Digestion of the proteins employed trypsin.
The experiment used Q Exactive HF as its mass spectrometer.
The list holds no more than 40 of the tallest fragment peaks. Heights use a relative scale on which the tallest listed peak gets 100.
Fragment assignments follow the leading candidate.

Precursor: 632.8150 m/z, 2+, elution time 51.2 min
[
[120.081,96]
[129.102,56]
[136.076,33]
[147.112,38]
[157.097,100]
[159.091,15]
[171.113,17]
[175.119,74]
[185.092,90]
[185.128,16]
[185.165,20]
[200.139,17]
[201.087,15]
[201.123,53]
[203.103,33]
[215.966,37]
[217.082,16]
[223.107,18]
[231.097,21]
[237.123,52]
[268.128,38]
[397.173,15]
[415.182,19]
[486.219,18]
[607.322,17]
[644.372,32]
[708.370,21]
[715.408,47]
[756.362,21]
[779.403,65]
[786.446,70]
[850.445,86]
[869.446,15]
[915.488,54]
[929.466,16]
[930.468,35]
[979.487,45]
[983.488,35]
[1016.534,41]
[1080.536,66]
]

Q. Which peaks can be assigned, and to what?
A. {"y1+ +R": 175.119, "y5+": 607.322, "y6+ +T": 708.370, "y7+ +A": 779.403, "y8+ +A": 850.445, "y9+ +E": 979.487, "y10+ +T": 1080.536, "b2+ +SP": 185.092, "b4+ +TE": 415.182, "b5+ +A": 486.219, "y6-CH4SO+": 644.372, "y7-CH4SO+": 715.408, "y8-CH4SO+": 786.446, "y9-CH4SO+": 915.488, "y10-CH4SO+": 1016.534, "b3-H2O+": 268.128, "b4-H2O+": 397.173, "a2+": 157.097, "internal AL": 185.128, "internal EA": 201.087, "internal TE-CO": 203.103, "internal TE": 231.097}

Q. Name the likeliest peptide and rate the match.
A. SPTEAATM[+15.9949]ALTR (confident, 99%)

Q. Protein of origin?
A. N(4)-(beta-N-acetylglucosaminyl)-L-asparaginase (AWC38_SpisGene6709, A0A2B4SJF1), residues 313 to 324.

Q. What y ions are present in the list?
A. y1, y5, y6, y7, y8, y9 and y10.

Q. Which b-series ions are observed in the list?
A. b2, b4 and b5.

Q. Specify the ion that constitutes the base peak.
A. The peak at m/z 157.097 is the ion a2+, which here means the first 2 residues (SP), charge 1+, minus CO.